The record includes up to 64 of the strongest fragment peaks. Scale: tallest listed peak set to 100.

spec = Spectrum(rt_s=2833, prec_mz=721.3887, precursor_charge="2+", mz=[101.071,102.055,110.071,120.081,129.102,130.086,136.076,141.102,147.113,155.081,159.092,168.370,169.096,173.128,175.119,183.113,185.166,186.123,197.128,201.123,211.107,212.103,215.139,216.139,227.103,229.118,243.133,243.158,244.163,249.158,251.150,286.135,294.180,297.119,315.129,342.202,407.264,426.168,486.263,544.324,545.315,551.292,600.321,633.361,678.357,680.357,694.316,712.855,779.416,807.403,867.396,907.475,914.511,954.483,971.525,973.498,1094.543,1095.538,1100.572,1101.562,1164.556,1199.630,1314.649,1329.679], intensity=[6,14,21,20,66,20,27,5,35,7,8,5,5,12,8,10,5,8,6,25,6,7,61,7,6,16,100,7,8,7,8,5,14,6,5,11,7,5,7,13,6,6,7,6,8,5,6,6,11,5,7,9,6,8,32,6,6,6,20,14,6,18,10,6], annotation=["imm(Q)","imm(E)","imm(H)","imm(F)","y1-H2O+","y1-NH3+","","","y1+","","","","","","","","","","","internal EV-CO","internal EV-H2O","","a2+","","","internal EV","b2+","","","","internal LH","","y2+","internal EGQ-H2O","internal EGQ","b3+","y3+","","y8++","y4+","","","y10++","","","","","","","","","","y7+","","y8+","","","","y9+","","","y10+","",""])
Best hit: IEVEGQELHLFK, probability 0.99
Formula: C66H104N16O20 | Monoisotopic mass: 1440.7613 Da | Precursor error: +1.1 ppm | Backbone bonds with an ion: 8 of 11 | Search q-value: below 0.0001 | Order not fixed by the main ion series: I1-E2, Q6-L8

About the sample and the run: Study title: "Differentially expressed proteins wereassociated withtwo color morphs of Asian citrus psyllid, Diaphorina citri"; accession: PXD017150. Derived from Diaphorina citri. Digestion was done with trypsin. Instrument: Q Exactive.